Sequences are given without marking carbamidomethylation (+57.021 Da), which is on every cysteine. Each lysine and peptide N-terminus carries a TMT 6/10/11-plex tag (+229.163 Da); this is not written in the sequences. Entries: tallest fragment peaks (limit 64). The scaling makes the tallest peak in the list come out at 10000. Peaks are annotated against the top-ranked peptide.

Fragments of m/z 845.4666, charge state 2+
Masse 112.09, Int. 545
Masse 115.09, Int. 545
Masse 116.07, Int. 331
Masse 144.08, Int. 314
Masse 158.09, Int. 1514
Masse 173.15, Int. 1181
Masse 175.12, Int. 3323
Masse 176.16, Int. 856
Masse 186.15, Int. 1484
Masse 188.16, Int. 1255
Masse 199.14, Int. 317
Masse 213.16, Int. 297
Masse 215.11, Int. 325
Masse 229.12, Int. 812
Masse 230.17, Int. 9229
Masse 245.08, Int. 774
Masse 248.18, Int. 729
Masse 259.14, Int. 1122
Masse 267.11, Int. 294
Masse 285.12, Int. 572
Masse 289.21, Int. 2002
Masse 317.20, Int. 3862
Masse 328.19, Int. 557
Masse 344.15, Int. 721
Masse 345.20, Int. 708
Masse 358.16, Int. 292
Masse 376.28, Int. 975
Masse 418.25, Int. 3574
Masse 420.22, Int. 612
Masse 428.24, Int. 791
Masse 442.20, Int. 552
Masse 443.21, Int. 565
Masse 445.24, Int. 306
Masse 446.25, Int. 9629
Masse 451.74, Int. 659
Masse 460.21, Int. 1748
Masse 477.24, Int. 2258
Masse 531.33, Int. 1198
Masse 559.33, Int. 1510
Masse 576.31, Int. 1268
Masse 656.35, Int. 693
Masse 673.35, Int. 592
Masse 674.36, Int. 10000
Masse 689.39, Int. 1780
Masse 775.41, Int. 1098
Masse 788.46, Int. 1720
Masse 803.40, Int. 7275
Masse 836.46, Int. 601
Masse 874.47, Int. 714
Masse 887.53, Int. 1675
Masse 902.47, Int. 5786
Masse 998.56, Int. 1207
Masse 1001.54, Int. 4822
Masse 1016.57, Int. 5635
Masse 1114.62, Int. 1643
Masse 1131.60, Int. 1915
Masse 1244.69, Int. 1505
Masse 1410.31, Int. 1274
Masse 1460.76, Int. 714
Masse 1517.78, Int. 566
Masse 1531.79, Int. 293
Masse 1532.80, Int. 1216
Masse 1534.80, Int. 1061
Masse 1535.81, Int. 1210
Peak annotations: 175.12 y1, 420.22 y4, 477.24 y5, 576.31 y6, 689.39 y7, 345.20 y7++, 788.46 y8, 887.53 y9, 1016.57 y10, 1131.60 y11, 1244.69 y12, 317.20 b1, 446.25 b2, 559.33 b3, 674.36 b4, 803.40 b5, 902.47 b6, 1001.54 b7, 1114.62 b8, 158.09 y1-NH3, 259.14 y2-NH3, 460.21 y5-NH3, 998.56 y10-H2O, 428.24 b2-H2O, 656.35 b4-H2O, 289.21 a1, 418.25 a2, 531.33 a3, 775.41 a5, 874.47 a6, 836.46 prec-H2O++, 199.14 VV internal, 213.16 VL internal, 229.12 ID internal, 245.08 DE internal, 328.19 EVV internal, 344.15 DEV internal, 358.16 EID internal, 443.21 DEVV internal, 112.09 R-NH3 immonium, 230.17 intact tag
Top hit: SEIDEVVLVGGSTR - 99%
Modified residues: only the fixed ones; Elemental formula: C69[13C]4H125N18[15N]O26; Monoisotopic mass: 1688.9148 Da; Mass error: +2.3 ppm; Intensity explained: 85%; Protein's organism: Emiliania huxleyi; Measured neutral mass: 1688.919 Da

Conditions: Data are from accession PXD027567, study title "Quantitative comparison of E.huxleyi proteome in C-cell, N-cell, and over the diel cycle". Biological source: Emiliania huxleyi. Digested with trypsin. Fragmentation by HCD; spectra measured on Q Exactive HF.